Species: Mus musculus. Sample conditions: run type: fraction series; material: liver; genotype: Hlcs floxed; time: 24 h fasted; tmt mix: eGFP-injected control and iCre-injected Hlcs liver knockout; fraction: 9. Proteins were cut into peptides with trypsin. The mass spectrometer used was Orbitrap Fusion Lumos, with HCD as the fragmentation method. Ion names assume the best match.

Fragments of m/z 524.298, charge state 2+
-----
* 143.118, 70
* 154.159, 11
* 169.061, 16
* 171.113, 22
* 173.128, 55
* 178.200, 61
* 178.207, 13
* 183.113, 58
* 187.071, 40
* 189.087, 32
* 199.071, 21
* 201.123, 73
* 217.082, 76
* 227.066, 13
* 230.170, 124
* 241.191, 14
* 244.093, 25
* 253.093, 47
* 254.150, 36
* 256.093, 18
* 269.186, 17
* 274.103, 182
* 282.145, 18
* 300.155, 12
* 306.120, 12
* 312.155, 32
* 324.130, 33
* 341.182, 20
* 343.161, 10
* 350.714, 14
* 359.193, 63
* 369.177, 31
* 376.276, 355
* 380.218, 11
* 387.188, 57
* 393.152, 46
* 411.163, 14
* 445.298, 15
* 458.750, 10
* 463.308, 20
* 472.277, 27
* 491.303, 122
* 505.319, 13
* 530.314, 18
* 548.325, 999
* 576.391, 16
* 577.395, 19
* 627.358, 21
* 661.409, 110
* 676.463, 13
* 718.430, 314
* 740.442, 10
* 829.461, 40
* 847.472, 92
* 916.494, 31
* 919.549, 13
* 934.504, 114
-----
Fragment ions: y(3) = 548.325, y(1) = 376.276, y(5) = 718.430, internal SEG = 274.103, whole tag = 230.170, y(2) = 491.303, y(7) = 934.504, y(4) = 661.409, y(6) = 847.472, internal SE = 217.082, b(2) = 201.123, internal GI-CO = 143.118, a(4) = 359.193, b(2)-H2O = 183.113, b(4) = 387.188, a(2) = 173.128, y(6)-H2O = 829.461, internal EG = 187.071, internal SE-CO = 189.087, b(3)-H2O = 312.155, b(4)-H2O = 369.177, y(7)-H2O = 916.494, internal GI = 171.113, internal SE-H2O = 199.071, internal EGI-H2O = 282.145, y(3)-H2O = 530.314, internal SEG-H2O = 256.093, internal EG-H2O = 169.061, y(5)-H2O++ = 350.714, internal EGI = 300.155, internal GIGD = 343.161, y(7)-H2O++ = 458.750
Top candidate: ISEGIGDK(tmt)
Est. probability: 0.99
Theoretical neutral mass: 1046.5811 Da | Explained intensity: 86% | Bond coverage: 7 of 7 | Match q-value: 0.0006 | Protein: Phosphatidylcholine translocator ABCB4 (Abcb4, P21440) | Location: 181-188 | Measured neutral mass: 1046.581 Da | Residues whose order the peaks leave open: none